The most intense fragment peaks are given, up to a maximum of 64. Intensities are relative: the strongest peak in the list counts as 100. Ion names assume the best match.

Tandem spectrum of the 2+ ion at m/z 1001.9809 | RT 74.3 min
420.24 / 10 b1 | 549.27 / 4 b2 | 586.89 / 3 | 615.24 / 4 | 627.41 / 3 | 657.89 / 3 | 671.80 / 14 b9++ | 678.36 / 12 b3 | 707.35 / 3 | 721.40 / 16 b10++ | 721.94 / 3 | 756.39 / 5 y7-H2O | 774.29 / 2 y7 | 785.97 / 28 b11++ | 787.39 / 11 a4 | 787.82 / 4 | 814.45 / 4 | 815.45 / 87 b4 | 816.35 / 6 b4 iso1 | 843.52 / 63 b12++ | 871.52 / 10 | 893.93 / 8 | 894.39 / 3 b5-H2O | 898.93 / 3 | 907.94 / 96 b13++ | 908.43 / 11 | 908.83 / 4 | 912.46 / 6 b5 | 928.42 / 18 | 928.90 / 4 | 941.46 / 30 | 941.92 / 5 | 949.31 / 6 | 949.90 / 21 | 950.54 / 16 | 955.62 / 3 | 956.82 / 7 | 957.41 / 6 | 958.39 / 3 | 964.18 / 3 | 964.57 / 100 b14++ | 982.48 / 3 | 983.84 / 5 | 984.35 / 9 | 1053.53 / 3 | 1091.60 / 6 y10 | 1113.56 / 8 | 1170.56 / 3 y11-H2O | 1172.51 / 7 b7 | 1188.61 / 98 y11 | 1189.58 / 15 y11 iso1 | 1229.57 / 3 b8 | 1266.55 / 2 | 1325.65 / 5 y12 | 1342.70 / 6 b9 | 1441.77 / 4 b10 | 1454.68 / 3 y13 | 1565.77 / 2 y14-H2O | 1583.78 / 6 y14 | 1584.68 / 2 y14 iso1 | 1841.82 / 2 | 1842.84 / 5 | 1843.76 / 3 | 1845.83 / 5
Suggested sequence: [+304.2071]-DEEHPPYGLVEDEIG
Confidence in the match: 0.99
Calculated monoisotopic mass: 2001.9492 Da
Explained intensity: 73%
Bond coverage: 13 of 14
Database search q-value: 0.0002
Protein match: DNA double-strand break repair Rad50 ATPase (KY5_6483, A0A291QIF9)
Precursor neutral mass: 2001.947 Da
Order not fixed by the main ion series: P6-Y7

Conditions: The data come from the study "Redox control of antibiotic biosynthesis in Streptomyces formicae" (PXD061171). The sample derives from Streptomyces formicae. Sample conditions: material: whole-cell biomass; medium: SFM agar; time: 5 days growth. Enzymatic digestion was performed using trypsin. Instrument used: Orbitrap Eclipse. Fragmentation used: CID. Expect fragment mass errors of up to 0.5 m/z.